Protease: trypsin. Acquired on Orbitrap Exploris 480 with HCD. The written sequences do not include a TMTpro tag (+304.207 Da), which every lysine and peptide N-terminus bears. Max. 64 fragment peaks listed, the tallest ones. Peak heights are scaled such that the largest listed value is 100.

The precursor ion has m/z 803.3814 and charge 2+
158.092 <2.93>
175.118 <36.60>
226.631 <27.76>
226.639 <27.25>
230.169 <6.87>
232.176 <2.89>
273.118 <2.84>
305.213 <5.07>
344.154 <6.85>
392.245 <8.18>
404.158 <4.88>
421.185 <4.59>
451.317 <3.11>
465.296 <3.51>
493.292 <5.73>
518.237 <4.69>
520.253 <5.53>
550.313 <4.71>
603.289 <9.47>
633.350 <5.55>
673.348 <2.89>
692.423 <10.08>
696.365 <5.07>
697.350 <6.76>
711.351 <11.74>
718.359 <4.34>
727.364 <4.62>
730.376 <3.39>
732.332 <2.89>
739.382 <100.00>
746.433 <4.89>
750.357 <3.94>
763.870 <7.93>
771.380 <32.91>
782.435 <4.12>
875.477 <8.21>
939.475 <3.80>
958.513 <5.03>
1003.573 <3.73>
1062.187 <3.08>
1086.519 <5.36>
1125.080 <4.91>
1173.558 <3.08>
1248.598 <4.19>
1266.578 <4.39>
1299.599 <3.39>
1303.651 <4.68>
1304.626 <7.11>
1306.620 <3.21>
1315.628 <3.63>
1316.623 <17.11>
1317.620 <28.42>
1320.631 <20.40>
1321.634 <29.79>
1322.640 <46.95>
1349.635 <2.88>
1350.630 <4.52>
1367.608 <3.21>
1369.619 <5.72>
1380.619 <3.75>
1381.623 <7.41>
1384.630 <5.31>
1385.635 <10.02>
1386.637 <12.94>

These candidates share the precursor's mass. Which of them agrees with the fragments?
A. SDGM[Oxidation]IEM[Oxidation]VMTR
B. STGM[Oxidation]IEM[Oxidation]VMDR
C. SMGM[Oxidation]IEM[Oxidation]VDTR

B, which is STGM[Oxidation]IEM[Oxidation]VMDR.

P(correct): 0.99
Assignments:
m/z 175.118: y1
m/z 421.185: y3
m/z 520.253: y4
m/z 392.245: b1
m/z 493.292: b2
m/z 550.313: b3
m/z 697.350: b4
m/z 939.475: b6
m/z 1316.623: b9
m/z 158.092: y1-NH3
m/z 273.118: y2-NH3
m/z 404.158: y3-NH3
m/z 603.289: y5-CH4SO
m/z 732.332: y6-CH4SO
m/z 633.350: b4-CH4SO
m/z 746.433: b5-CH4SO
m/z 875.477: b6-CH4SO
m/z 465.296: a2
m/z 771.380: precursor-CH4SO²⁺
m/z 305.213: intact tag